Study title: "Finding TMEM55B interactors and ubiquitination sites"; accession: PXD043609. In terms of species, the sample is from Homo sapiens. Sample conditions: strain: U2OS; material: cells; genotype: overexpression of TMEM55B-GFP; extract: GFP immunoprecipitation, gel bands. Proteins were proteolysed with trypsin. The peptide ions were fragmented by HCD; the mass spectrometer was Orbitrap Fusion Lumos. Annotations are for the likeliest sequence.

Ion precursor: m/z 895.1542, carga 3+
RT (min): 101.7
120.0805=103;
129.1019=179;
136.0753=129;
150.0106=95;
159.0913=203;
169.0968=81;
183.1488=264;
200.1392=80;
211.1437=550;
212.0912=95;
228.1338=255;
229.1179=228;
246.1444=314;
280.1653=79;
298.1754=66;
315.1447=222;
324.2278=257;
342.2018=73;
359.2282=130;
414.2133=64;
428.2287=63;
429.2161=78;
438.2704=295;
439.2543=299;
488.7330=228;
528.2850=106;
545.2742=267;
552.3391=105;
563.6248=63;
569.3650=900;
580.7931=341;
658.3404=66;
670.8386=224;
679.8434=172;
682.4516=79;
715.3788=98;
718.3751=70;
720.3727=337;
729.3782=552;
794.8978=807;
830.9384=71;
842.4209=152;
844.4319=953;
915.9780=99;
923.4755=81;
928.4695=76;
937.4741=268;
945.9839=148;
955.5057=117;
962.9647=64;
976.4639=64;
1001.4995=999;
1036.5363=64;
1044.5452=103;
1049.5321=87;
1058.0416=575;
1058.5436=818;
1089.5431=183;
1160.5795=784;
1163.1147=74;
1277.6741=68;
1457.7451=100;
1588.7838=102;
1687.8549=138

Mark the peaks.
{"246.1444": "y2", "359.2282": "y3", "569.3650": "y5", "682.4516": "y6", "718.3751": "b6", "976.4639": "b8", "488.7330": "b8^2+", "1089.5431": "b9", "545.2742": "b9^2+", "1160.5795": "b10", "580.7931": "b10^2+", "679.8434": "b12^2+", "1457.7451": "b13", "729.3782": "b13^2+", "1588.7838": "b14", "794.8978": "b14^2+", "1687.8549": "b15", "844.4319": "b15^2+", "937.4741": "b16^2+", "1001.4995": "b17^2+", "1058.0416": "b18^2+", "1163.1147": "b20^2+", "228.1338": "y2-18", "229.1179": "y2-17", "342.2018": "y3-17", "552.3391": "y5-17", "670.8386": "b12-18^2+", "720.3727": "b13-18^2+", "928.4695": "b16-18^2+", "1049.5321": "b18-17^2+", "169.0968": "int AP", "183.1488": "int IP-28", "211.1437": "int IP", "280.1653": "int PTV-18", "298.1754": "int PTV", "315.1447": "int WQ", "324.2278": "int IPL", "414.2133": "int VWQ", "428.2287": "int WQI", "429.2161": "int PTVM", "438.2704": "int PLLN", "528.2850": "int PTVMV", "159.0913": "W immonium", "1058.5436": "b18^2+ M+1"}

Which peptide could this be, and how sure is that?
ARQPHQEELAPTVMVWQIPLLNI
Conf.: 99%

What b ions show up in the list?
b6, b8, b9, b10, b12, b13, b14, b15, b16, b17, b18 and b20.

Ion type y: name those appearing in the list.
y2, y3, y5 and y6.

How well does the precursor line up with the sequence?
The calculated value is m/z 895.1511, and the resulting error is +3.4 ppm.